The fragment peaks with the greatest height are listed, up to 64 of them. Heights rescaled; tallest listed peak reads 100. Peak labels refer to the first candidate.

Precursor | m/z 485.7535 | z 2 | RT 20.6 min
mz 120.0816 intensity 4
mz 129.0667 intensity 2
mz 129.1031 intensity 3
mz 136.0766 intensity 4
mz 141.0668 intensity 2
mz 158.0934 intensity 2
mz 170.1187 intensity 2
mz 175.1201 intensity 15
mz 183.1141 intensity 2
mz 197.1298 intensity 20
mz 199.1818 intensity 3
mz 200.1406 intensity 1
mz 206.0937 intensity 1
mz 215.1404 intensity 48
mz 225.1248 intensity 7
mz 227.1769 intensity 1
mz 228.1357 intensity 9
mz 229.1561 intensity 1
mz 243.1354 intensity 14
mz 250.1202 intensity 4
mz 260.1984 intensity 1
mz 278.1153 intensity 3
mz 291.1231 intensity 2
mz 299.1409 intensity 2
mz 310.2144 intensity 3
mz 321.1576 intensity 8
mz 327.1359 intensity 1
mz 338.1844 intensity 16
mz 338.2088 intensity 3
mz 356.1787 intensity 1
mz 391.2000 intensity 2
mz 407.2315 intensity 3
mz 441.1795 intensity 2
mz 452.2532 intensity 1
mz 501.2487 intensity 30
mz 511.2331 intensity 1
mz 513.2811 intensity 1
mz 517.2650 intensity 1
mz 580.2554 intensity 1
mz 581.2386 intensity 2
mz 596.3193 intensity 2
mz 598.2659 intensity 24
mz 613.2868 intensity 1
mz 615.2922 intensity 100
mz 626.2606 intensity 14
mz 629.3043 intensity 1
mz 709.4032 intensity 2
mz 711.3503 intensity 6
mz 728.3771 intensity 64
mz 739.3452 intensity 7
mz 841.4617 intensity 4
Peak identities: 175.1201 -> y1+ | 338.1844 -> y2+ | 501.2487 -> y3+ | 615.2922 -> y4+ | 728.3771 -> y5+ | 841.4617 -> y6+ | 243.1354 -> b2+ | 158.0934 -> y1-NH3+ | 321.1576 -> y2-NH3+ | 598.2659 -> y4-NH3+ | 711.3503 -> y5-NH3+ | 356.1787 -> y5-NH3++ | 225.1248 -> b2-H2O+ | 338.2088 -> b3-H2O+ | 452.2532 -> b4-H2O+ | 215.1404 -> a2+ | 199.1818 -> internal LI-CO | 200.1406 -> internal IN-CO | 227.1769 -> internal LI | 228.1357 -> internal IN | 250.1202 -> internal NY-CO | 278.1153 -> internal NY | 299.1409 -> internal YY-CO | 327.1359 -> internal YY | 391.2000 -> internal INY | 441.1795 -> internal NYY | 136.0766 -> imm. Y
Assignment: ELINYYR, confident, 99%
PTMs: none
Monoisotopic mass: 969.4920 Da
Precursor mass error: +0.5 ppm
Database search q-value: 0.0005
Neutral mass: 969.492 Da

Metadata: Sample origin: Candidatus Kuenenia stuttgartensis. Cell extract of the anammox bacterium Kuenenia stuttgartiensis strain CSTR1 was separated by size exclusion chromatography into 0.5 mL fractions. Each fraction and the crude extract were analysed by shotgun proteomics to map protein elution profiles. Sample conditions: run type: fraction series; strain: CSTR1; material: cell extract; extract: size exclusion fraction F17 (0.5 mL); fraction: F17. The protein sample was treated with trypsin for digestion. Spectra were acquired by HCD fragmentation; the instrument was Orbitrap Fusion.